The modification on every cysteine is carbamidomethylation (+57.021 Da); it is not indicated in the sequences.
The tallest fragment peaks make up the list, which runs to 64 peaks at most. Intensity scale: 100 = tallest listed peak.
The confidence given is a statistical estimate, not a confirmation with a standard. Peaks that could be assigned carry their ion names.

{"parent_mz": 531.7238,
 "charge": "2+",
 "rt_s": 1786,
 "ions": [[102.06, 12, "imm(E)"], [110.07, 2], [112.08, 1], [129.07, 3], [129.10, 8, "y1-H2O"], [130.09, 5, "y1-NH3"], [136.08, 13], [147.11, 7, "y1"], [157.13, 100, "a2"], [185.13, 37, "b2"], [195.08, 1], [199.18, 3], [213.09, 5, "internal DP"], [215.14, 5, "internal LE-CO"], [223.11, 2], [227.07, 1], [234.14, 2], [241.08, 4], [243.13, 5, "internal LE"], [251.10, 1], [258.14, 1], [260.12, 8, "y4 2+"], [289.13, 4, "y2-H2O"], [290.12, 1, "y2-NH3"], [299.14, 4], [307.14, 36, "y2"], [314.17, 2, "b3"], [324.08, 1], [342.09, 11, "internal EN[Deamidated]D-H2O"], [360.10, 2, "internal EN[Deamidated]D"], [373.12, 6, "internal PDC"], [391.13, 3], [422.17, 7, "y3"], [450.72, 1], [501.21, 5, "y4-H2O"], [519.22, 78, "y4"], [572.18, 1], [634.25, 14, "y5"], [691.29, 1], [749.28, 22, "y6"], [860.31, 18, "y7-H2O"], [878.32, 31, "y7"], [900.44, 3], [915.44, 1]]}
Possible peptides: {"ALEN[Deamidated]DPDCK": "99%"}
Mods: deamidation on N4; Elemental formula: C42H67N11O19S; Mass error: -0.5 ppm; Share of listed intensity explained: 90%; Cleavages seen: 7 of 8; Source protein: Plastin-1 (PLS1, Q14651); Position in protein: 135-143; Observed mass: 1061.433 Da

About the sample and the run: Species of origin: Homo sapiens. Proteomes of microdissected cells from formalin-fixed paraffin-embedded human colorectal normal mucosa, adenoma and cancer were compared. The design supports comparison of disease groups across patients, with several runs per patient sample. Sample conditions: material: colorectal tissue, microdissected cells (FFPE); clinical group: adenoma. Proteins were digested with trypsin. Fragmentation = HCD.